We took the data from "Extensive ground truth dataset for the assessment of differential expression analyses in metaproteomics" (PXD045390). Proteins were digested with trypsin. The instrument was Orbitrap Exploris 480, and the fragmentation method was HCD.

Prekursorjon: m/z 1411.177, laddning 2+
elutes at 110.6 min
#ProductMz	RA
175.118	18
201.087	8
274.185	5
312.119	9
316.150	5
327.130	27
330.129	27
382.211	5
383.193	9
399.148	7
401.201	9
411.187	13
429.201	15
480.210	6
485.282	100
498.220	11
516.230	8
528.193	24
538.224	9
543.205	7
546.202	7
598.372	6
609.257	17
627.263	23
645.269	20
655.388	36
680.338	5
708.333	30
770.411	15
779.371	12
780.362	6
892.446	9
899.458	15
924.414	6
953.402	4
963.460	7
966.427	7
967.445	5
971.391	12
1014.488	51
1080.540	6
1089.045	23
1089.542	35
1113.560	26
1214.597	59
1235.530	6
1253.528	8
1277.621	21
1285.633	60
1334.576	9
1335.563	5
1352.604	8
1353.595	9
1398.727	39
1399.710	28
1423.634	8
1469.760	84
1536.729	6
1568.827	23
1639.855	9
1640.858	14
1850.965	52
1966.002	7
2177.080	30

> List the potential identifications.
EAEVSEPNDPNAVALATVDEDGLPNVR - 0.99

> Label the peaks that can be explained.
y1 175.12
b2 201.09
y2 274.19
b3-H2O 312.12
int. EVS 316.15
int. PND 327.13
b3 330.13
int. PNAV 382.21
int. DGLP 383.19
a4 401.20
b4-H2O 411.19
b4 429.20
y4 485.28
b5-H2O 498.22
b5 516.23
int. PNDPN 538.22
y5 598.37
b6-H2O 627.26
b6 645.27
y6 655.39
y7 770.41
y8 899.46
b9-H2O 953.40
b9 971.39
y9 1014.49
y21-NH3^2 1080.54
y21^2 1089.05
y21^2 13C 1089.54
y10 1113.56
y11 1214.60
b12-H2O 1235.53
b12 1253.53
y12 1285.63
b13-H2O 1334.58
b13-NH3 1335.56
b13 1352.60
y13 1398.73
b14 1423.63
y14 1469.76
b15 1536.73
y15 1568.83
y16 1639.86
y16 13C 1640.86
y18 1850.97
y19 1966.00
y21 2177.08

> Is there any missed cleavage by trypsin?
The peptide contains none.

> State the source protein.
Pyridoxine/pyridoxamine 5'-phosphate oxidase (pdxH, Q1MKJ4, Rhizobium johnstonii), residues 27 to 53.

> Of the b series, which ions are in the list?
b2, b3, b4, b5, b6, b9, b12, b13, b14 and b15.

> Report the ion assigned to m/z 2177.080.
The signal at m/z 2177.080 corresponds to y21, namely the last 21 residues (PNDPNAVALATVDEDGLPNVR), charge 1+.